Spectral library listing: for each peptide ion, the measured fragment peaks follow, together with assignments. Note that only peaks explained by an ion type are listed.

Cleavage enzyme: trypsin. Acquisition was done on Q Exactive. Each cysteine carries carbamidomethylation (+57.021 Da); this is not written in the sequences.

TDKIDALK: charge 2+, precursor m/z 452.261
129.1022 999 [y1-18],
130.0860 423 [y1-17],
147.1123 450 [y1],
189.0860 96 [a2],
217.0812 51 [b2],
242.1848 28 [y2-18],
260.1964 100 [y2],
300.1542 153 [int IDA],
327.1656 30 [b3-18],
331.2333 99 [y3],
345.1772 25 [b3],
357.2132 27 [int DKI],
401.7372 20 [y7^2],
428.2509 24 [y4-18],
440.2469 23 [b4-18],
446.2641 130 [y4],
458.2570 41 [b4],
559.3383 233 [y5],
573.2844 36 [b5],
644.3229 31 [b6],
687.4376 86 [y6]
How sure: 0.99

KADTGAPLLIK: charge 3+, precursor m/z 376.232
101.1074 42 [a1],
129.1021 999 [y1-18],
130.0859 494 [y1-17],
147.1125 874 [y1],
200.1383 147 [b2],
260.1963 159 [y2],
297.1530 26 [b3-18],
315.1652 94 [b3],
373.2795 98 [y3],
455.2228 64 [b5-18],
473.2327 103 [b5],
486.3632 93 [y4],
544.2687 61 [b6],
583.4169 197 [y5]
How sure: 0.99

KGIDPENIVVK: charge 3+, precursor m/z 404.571
102.0553 478 [imm E],
129.1021 673 [y1-18],
130.0861 442 [y1-17],
147.1125 781 [y1],
171.1491 156 [int VV-28],
173.1281 669 [y3^2],
185.1643 78 [int IV-28],
199.1070 106 [b4-17^2],
199.1428 46 [int VV],
213.1588 92 [int IV],
227.1018 80 [int PE],
228.1341 339 [int NI],
246.1803 544 [y2],
281.1963 106 [b3-18],
299.2070 427 [b3],
327.2029 180 [int NIV],
341.1436 59 [int PEN],
345.2483 273 [y3],
396.2211 153 [b4-18],
397.2114 46 [b4-17],
414.2343 999 [b4],
458.3316 133 [y4],
511.2840 164 [b5],
572.3672 142 [y5],
640.3263 150 [b6],
737.3522 74 [b7-17],
754.3680 99 [b7]
How sure: 0.99

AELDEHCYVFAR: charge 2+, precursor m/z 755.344
110.0695 176 [imm H],
120.0810 38 [imm F],
136.0758 31 [imm Y],
158.0923 36 [y1-17],
173.0926 157 [a2],
175.1190 161 [y1],
201.0873 296 [b2],
201.1237 17 [int LD-28],
215.1398 28 [int EL-28],
229.1181 41 [int LD],
229.1298 25 [y2-17],
243.1342 15 [int EL],
246.1563 64 [y2],
249.0988 63 [int EH-18],
267.1091 53 [int EH],
298.0977 19 [int HC],
314.1719 20 [b3],
340.1506 26 [int ELD-18],
358.1608 21 [int ELD],
376.1986 38 [y3-17],
393.2249 193 [y3],
409.1287 18 [int EHC-18],
423.1701 20 [int CYV],
427.1404 17 [int EHC],
429.1989 45 [b4],
492.2949 107 [y4],
495.2209 16 [int LDEH],
655.3575 363 [y5],
667.3018 42 [a6],
677.2888 17 [b6-18],
695.3010 54 [b6],
815.3888 919 [y6],
855.3289 46 [b7],
935.4205 20 [y7-17],
952.4475 999 [y7],
1018.3943 88 [b8],
1063.4768 247 [y8-18],
1081.4940 374 [y8],
1117.4609 36 [b9],
1178.5004 28 [y9-18],
1196.5181 576 [y9],
1309.6028 365 [y10],
1420.6331 45 [y11-18],
1509.6832 331 [p]
How sure: 0.99

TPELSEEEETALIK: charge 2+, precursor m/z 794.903
129.1026 70 [y1-18],
130.0867 83 [y1-17],
147.1132 149 [y1],
171.1133 196 [a2],
199.1085 402 [b2],
217.0831 37 [int SE],
227.1032 303 [int PE],
259.0935 51 [int EE],
260.1974 133 [y2],
310.1404 135 [b3-18],
328.1509 521 [b3],
340.1876 119 [int PEL],
373.2822 80 [y3],
388.1359 22 [int EEE],
413.2394 73 [a4],
423.2266 41 [b4-18],
427.2213 22 [int PELS],
441.2341 107 [b4],
444.3192 85 [y4],
510.2589 41 [b5-18],
528.2694 23 [b5],
545.3667 138 [y5],
639.3019 53 [b6-18],
674.4097 93 [y6],
685.3075 26 [int PELSEE],
786.3536 45 [b7],
803.4517 141 [y7],
915.3964 30 [b8],
932.4973 220 [y8],
1026.4282 28 [b9-18],
1043.5316 22 [y9-18],
1044.4365 82 [b9],
1061.5419 299 [y9],
1127.4757 97 [b10-18],
1130.5590 71 [y10-18],
1148.5721 999 [y10],
1198.5112 83 [b11-18],
1216.5298 23 [b11],
1261.6567 520 [y11],
1372.6824 89 [y12-18],
1390.6997 204 [y12],
1487.7487 252 [y13]
How sure: 0.99

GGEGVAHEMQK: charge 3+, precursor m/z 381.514
101.0710 55 [imm Q],
102.0552 498 [imm E],
110.0714 463 [imm H],
115.0499 301 [b2],
129.1019 999 [y1-18],
130.0858 250 [y1-17],
147.1124 242 [y1],
157.0973 59 [int GV],
159.0759 154 [int GE-28],
169.0606 34 [int GE-18],
187.0708 181 [int GE],
209.1030 68 [int AH],
257.1606 55 [y2-18],
258.1430 66 [y2-17],
267.1086 37 [int HE],
338.1459 182 [int AHE],
406.2108 58 [y3],
469.1816 48 [int AHEM],
535.2560 105 [y4],
672.3053 410 [y5],
743.3475 512 [y6],
899.4344 217 [y8]
How sure: 0.99